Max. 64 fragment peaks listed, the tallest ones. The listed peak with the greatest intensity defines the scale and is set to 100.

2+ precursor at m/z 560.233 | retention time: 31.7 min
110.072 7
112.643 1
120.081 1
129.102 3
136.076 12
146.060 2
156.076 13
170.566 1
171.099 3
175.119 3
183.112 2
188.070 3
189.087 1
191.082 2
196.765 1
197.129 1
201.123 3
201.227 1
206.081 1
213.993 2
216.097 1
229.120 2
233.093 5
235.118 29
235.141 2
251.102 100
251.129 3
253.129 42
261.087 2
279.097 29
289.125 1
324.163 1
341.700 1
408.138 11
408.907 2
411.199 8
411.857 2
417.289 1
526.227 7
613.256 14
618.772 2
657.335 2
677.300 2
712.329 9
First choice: DYEVSDSAPH
Assignment confidence: high
Chemical formula: C47H66N12O20; Calculated monoisotopic mass: 1118.4516 Da; Explained intensity: 85%; Source protein: Kinetochore protein Spc25 (SPC25, Q9HBM1); Measured neutral mass: 1118.451 Da
Identified fragments: 110.072: imm H | 136.076: imm Y | 156.076: y(1) | 201.123: int. EV-CO | 229.120: int. EV | 235.118: y(2)-H2O | 251.102: a(2) | 253.129: y(2) | 261.087: b(2)-H2O | 279.097: b(2) | 324.163: y(3) | 408.138: b(3) | 411.199: y(4) | 526.227: y(5) | 613.256: y(6) | 712.329: y(7)

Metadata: Derived from Homo sapiens. The data were collected using HCD fragmentation.